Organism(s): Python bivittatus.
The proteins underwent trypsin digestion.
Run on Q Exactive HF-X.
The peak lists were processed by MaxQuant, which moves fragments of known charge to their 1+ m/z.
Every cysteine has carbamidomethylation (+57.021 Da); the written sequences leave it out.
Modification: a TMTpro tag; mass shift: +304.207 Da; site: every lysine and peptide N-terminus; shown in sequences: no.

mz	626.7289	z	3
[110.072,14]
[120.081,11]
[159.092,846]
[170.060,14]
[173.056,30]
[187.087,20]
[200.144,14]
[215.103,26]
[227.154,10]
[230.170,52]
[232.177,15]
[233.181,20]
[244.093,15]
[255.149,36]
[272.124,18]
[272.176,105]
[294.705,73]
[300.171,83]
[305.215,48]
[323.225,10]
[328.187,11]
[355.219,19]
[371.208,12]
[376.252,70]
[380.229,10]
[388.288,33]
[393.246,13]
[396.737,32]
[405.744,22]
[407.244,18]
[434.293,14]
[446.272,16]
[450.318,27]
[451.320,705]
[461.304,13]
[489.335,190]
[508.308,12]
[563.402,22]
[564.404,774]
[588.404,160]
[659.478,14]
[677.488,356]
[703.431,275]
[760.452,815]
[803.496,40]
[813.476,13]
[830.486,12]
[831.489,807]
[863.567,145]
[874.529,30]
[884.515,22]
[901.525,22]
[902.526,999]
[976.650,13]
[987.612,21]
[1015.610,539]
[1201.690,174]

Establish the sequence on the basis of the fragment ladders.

The precursor has m/z 626.7289 and charge 3+, which gives a neutral mass of 1877.165 Da.

y series read C-terminus first; origin at water plus a proton (19.018):
y1 451.320: +432.302 = K(+304.21)
y2 564.404: +113.084 = L/I
y3 677.488: +113.084 = L/I
y4 863.567: +186.079 = W
y5 976.650: +113.083 = L/I
Gap between the last y ion and the whole peptide (MH+): 901.52 = an unresolved gap

The b ladder begins at 1.007 (a proton) and is read from the N-terminus:
b1 376.252: +375.245 = A with the terminal +304.21
b2 489.335: +113.083 = L/I
b3 588.404: +99.069 = V
b4 703.431: +115.027 = D
b5 760.452: +57.021 = G
b6 831.489: +71.037 = A
b7 902.526: +71.037 = A
b8 1015.610: +113.084 = L/I
b9 1201.690: +186.080 = W
Delta mass, final b ion to full peptide (MH+ minus water): 658.47 = an unresolved gap

matched_peptide = ALVDGAALWLLK; calculated_mass = 1877.164 Da. Note that the steps do not separate L from I.

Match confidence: 99%
Ion assignments: immonium W = 159.092 | internal-DG = 173.056 | internal-VD = 215.103 | internal-DGA = 244.093 | internal-VDG = 272.124 | internal-LW-CO = 272.176 | internal-LW = 300.171 | whole tag = 305.215 | internal-LVD = 328.187 | internal-ALW = 371.208 | b1 = 376.252 | y1-NH3 = 434.293 | y1 = 451.320 | b2 = 489.335 | y2 = 564.404 | b3 = 588.404 | y3-H2O = 659.478 | y3 = 677.488 | b4 = 703.431 | b5 = 760.452 | a6 = 803.496 | b6-H2O = 813.476 | b6 = 831.489 | y4 = 863.567 | a7 = 874.529 | b7-H2O = 884.515 | b7 = 902.526 | y5 = 976.650 | a8 = 987.612 | b8 = 1015.610 | b9 = 1201.690